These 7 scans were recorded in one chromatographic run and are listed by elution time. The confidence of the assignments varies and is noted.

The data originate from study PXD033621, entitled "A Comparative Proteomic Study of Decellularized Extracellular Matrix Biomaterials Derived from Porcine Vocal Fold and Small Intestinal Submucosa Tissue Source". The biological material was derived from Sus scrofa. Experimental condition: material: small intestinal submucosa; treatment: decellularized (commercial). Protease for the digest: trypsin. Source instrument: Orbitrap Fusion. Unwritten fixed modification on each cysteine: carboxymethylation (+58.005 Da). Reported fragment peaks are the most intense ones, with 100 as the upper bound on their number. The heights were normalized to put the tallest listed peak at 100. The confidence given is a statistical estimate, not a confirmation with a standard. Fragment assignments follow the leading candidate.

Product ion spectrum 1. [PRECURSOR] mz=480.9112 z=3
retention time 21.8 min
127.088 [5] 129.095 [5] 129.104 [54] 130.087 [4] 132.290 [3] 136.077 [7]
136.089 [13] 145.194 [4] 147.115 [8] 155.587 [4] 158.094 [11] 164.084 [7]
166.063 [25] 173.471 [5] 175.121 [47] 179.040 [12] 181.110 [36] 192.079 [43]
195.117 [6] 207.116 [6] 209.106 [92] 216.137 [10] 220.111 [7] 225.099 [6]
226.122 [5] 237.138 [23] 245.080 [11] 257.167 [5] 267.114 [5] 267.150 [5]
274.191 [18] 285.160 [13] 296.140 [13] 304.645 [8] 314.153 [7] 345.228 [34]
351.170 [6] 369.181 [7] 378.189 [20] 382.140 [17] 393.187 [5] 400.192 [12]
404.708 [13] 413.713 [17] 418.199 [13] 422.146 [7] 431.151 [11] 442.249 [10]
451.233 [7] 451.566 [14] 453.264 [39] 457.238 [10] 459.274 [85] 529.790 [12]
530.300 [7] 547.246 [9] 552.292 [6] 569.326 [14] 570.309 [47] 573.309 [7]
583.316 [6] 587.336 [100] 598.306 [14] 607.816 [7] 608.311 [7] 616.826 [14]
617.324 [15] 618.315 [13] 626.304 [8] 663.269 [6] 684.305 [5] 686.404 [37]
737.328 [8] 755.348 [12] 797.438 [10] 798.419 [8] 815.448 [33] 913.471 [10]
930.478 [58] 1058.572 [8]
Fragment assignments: y1-NH3 at 158.094, y1 at 175.121, a2 at 181.110, b2 at 209.106, int(SK) at 216.137, int(HS) at 225.099, int(DE) at 245.080, y2-NH3 at 257.167, y2 at 274.191, int(NAV) at 285.160, b3 at 296.140, b6-H2O++ at 304.645, int(QNA) at 314.153, y3 at 345.228, int(SSKD) at 418.199, y4-NH3 at 442.249, y12+++ at 457.238, y4 at 459.274, y9++ at 529.790, y5-NH3 at 570.309, y10++ at 573.309, y5 at 587.336, a6 at 598.306, y11-H2O++ at 607.816, y11-NH3++ at 608.311, y11++ at 616.826, y11++ isotope at 617.324, b6 at 626.304, y6 at 686.404, b7-H2O at 737.328, b7 at 755.348, y7-H2O at 797.438, y7-NH3 at 798.419, y7 at 815.448, y8 at 930.478, y9 at 1058.572
Call: AHSSKDEVQNAVR
P(correct): 0.99
Termini: one end was not made by the enzyme

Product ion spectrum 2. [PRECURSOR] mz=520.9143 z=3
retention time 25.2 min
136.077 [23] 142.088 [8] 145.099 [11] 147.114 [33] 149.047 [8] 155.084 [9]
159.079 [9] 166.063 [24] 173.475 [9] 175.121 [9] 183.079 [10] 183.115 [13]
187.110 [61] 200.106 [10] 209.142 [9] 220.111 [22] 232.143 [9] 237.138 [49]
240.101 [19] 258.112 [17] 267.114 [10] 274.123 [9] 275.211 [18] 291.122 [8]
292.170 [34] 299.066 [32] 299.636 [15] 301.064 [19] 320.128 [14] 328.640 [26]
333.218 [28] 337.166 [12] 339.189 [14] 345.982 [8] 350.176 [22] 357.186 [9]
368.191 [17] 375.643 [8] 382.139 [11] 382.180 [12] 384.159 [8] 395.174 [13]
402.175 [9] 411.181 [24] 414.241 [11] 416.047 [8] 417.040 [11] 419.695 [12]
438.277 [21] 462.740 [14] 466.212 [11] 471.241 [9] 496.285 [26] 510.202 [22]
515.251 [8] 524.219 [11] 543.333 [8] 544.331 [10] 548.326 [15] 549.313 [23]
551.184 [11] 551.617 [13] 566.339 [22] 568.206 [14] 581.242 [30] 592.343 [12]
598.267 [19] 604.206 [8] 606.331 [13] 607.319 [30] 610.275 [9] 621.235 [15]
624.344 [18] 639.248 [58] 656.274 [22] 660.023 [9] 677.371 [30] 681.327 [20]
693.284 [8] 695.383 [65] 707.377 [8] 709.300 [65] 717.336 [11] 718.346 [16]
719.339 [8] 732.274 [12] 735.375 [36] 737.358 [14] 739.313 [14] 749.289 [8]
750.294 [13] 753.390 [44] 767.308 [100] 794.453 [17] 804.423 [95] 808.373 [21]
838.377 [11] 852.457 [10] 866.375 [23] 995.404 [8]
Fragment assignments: no ion series assigned
Call: no peptide assigned

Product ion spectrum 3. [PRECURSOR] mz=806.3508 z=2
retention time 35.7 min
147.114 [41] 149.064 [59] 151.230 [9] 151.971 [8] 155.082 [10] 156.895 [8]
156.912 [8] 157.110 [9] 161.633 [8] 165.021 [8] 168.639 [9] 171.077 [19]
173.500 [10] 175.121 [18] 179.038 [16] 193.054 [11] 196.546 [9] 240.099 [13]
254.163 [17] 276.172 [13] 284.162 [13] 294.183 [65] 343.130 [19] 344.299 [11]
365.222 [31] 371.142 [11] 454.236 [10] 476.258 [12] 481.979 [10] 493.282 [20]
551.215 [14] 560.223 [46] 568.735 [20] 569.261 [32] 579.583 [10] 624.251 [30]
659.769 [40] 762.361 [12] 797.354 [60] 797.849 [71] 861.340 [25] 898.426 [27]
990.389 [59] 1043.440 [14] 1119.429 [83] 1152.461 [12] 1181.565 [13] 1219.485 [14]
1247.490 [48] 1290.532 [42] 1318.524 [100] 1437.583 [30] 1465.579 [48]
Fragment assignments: y1 at 147.114, b2 at 254.163, y2-H2O at 276.172, y2 at 294.183, y3 at 365.222, b4 at 454.236, y4-NH3 at 476.258, y4 at 493.282, b9-H2O++ at 551.215, b9++ at 560.223, b5 at 569.261, b10++ at 624.251, b11++ at 659.769, parent-H2O++ at 797.354, parent-NH3++ at 797.849, b7 at 861.340, b8 at 990.389, y8 at 1043.440, b9 at 1119.429, b10 at 1247.490, a11 at 1290.532, b11 at 1318.524, y12-H2O at 1437.583, b12 at 1465.579
Call: RPAEDM[Dioxidation]EEEQAFK
P(correct): 0.90

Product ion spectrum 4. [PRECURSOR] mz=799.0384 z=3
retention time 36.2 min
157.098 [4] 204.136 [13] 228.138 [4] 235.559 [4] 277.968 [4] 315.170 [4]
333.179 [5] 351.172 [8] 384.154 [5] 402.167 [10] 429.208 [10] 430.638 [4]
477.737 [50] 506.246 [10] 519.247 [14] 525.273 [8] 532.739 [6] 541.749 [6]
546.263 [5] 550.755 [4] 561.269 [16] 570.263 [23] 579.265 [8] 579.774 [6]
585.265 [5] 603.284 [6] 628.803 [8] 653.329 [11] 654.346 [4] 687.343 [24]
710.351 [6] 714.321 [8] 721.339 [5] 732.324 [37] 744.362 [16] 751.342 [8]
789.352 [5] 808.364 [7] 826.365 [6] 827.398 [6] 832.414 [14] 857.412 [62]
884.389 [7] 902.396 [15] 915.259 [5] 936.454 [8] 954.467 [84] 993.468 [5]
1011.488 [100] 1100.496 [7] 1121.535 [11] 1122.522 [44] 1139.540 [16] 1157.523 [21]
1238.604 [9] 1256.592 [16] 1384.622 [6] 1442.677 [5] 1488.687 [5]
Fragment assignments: no ion series assigned
Call: unassigned

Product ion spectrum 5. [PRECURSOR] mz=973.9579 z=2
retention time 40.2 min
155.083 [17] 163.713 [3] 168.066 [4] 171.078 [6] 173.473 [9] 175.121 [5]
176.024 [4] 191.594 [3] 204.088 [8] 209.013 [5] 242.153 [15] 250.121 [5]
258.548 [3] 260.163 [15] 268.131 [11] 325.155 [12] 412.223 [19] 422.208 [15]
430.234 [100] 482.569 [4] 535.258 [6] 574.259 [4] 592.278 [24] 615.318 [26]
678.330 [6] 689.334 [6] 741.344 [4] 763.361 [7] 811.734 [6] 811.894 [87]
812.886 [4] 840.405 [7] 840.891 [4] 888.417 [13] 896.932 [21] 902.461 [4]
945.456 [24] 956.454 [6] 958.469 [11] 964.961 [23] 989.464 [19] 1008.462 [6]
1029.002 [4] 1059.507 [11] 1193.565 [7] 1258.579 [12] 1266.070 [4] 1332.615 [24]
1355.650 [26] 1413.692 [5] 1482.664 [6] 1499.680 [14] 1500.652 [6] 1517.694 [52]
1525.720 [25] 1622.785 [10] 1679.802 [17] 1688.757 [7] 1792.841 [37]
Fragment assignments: b2 at 155.083, int(P[Oxidation]G) at 171.078, y2-H2O at 242.153, b3-H2O at 250.121, y2 at 260.163, b3 at 268.131, b4 at 325.155, y4-H2O at 412.223, b5 at 422.208, y4 at 430.234, b6 at 535.258, b7-H2O at 574.259, b7 at 592.278, y6 at 615.318, y14++ at 678.330, b8 at 689.334, y16++ at 763.361, y17++ at 811.894, y18++ at 840.405, y9 at 888.417, y19++ at 896.932, y20++ at 945.456, b11 at 958.469, parent-H2O++ at 964.961, y10 at 989.464, b12 at 1059.507, y13 at 1258.579, b15 at 1332.615, y14 at 1355.650, b17-H2O at 1499.680, b17-NH3 at 1500.652, b17 at 1517.694, y16 at 1525.720, y17 at 1622.785, y18 at 1679.802, y19 at 1792.841
Call: GPP[Oxidation]GPP[Oxidation]GPP[Oxidation]GVTGTDGQP[Oxidation]GP[Oxidation]K
P(correct): 0.75

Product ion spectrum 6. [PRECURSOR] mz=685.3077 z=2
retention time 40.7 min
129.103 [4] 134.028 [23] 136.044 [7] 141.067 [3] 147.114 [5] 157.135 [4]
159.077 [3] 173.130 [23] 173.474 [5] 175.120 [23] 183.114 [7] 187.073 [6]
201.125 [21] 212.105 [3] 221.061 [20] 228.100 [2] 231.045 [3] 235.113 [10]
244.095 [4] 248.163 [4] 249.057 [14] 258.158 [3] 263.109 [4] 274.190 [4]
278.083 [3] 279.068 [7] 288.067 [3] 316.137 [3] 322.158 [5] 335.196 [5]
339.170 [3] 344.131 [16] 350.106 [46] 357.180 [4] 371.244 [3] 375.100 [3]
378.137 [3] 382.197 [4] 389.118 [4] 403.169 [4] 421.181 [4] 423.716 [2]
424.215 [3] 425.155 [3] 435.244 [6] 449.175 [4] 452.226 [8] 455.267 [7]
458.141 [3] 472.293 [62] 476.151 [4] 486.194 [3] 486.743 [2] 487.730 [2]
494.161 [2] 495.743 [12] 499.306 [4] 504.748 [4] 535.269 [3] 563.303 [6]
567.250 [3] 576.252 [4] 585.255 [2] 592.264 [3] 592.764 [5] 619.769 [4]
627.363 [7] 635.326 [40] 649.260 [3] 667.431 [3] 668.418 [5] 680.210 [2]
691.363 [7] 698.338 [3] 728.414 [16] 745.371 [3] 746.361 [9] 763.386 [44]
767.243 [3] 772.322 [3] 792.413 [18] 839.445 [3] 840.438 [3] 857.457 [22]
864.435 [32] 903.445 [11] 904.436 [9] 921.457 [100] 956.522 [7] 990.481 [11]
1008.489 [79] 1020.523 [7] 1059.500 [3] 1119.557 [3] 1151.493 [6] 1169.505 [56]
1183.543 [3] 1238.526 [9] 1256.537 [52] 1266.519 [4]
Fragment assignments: int(GT-H2O) at 141.067, int(GT) at 159.077, a2 at 173.130, y1 at 175.120, b2-H2O at 183.114, b2 at 201.125, int(SC-CO) at 221.061, int(SC-H2O) at 231.045, int(SC) at 249.057, y2 at 274.190, b3-H2O at 344.131, y6++ at 382.197, a4 at 421.181, y7-H2O++ at 423.716, b4 at 449.175, y8-H2O++ at 452.226, y4-NH3 at 455.267, y4 at 472.293, y9-H2O++ at 495.743, y9++ at 504.748, y10-H2O++ at 576.252, y10++ at 585.255, y11-H2O++ at 619.769, y5 at 635.326, y6-H2O at 745.371, y6-NH3 at 746.361, y6 at 763.386, y7 at 864.435, y8-H2O at 903.445, y8-NH3 at 904.436, y8 at 921.457, y9-H2O at 990.481, y9 at 1008.489, y10-H2O at 1151.493, y10 at 1169.505, y11-H2O at 1238.526, y11 at 1256.537
Call: ISCSGTQM[Dioxidation]PTVR
P(correct): 0.90

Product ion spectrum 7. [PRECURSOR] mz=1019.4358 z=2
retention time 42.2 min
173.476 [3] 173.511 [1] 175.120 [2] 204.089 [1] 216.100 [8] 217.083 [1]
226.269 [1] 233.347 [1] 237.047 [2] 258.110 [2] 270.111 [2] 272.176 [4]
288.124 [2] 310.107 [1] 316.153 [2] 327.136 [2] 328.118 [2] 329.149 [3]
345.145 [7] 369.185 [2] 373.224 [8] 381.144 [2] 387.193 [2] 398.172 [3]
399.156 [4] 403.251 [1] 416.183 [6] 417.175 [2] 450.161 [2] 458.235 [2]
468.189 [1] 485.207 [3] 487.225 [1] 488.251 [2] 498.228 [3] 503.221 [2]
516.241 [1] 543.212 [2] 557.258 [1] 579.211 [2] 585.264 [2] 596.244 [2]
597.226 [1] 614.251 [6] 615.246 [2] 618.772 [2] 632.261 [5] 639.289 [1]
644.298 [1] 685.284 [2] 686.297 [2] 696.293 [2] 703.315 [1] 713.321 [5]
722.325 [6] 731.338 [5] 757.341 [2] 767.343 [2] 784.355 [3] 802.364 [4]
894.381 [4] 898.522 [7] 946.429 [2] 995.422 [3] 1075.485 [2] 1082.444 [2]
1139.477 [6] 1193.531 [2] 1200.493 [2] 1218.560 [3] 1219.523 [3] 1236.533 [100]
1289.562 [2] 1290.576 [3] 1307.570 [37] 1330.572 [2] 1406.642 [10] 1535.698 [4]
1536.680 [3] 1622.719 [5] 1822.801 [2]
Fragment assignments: y1 at 175.120, b2 at 216.100, int(SE) at 217.083, int(QE) at 258.110, int(EAS-H2O) at 270.111, y2 at 272.176, int(EAS) at 288.124, int(SEV) at 316.153, b3-H2O at 327.136, b3-NH3 at 328.118, int(QEA) at 329.149, b3 at 345.145, y3 at 373.224, int(ASEV) at 387.193, b4-H2O at 398.172, b4-NH3 at 399.156, b4 at 416.183, b5-H2O at 485.207, y4 at 488.251, b5 at 503.221, b6-H2O at 614.251, y12++ at 618.772, b6 at 632.261, b7-H2O at 713.321, y6 at 722.325, b7 at 731.338, b8-H2O at 784.355, b8 at 802.364, y8 at 894.381, y9 at 995.422, y11 at 1139.477, y12 at 1236.533, y13-H2O at 1289.562, y13-H2O isotope at 1290.576, y13 at 1307.570, y14 at 1406.642, y15 at 1535.698, y16 at 1622.719, y18 at 1822.801
Call: SQEASEVAPGSTGDM[Dioxidation]ADTPR
P(correct): 0.90